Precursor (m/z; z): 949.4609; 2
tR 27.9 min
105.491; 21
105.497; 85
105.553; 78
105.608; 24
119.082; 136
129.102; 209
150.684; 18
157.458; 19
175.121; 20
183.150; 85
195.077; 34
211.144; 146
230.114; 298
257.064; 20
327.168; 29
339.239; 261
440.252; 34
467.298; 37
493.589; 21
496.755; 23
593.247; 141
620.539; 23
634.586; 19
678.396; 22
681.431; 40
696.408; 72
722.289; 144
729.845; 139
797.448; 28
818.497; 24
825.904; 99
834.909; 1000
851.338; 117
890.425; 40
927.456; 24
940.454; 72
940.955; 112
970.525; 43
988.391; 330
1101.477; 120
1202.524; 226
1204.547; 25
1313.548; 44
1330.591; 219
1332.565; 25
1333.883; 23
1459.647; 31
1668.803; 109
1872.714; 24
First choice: TQPLKQTIHEEGC(cam)NSR
Confidence: 0.99
Competing matches: n/a
Formula: C77H128N26O28S
Theoretical neutral mass: 1896.9112 Da
Source protein: Gremlin-1 (GREM1, A0ABI7ZSN2)
Position in protein: 152-167
Protein's organism: Felis catus
Observed mass: 1896.907 Da
What each peak is:
175.121	y_1
593.247	y_5
722.289	y_6
851.338	y_7
988.391	y_8
1101.477	y_9
1202.524	y_10
1330.591	y_11
729.845	y_12++
1668.803	y_14
834.909	y_14++
230.114	b_2
327.168	b_3
440.252	b_4
696.408	b_6
797.448	b_7
1313.548	y_11-NH3
825.904	y_14-H2O++
890.425	y_15-NH3++
678.396	b_6-H2O
940.454	p-H2O++
940.955	p-NH3++
183.150	int PL-CO
211.144	int PL
339.239	int PLK
467.298	int QPLK
681.431	int PLKQTI

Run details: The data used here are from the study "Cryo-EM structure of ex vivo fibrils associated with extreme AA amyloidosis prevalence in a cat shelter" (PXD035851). The sample was prepared from Felis catus. Conditions of this sample: strain: domestic short hair; material: kidney; health: AA amyloidosis with renal failure; setting: animal shelter. Enzymatic digestion was performed using trypsin. Instrument: Q Exactive (fragmentation by HCD).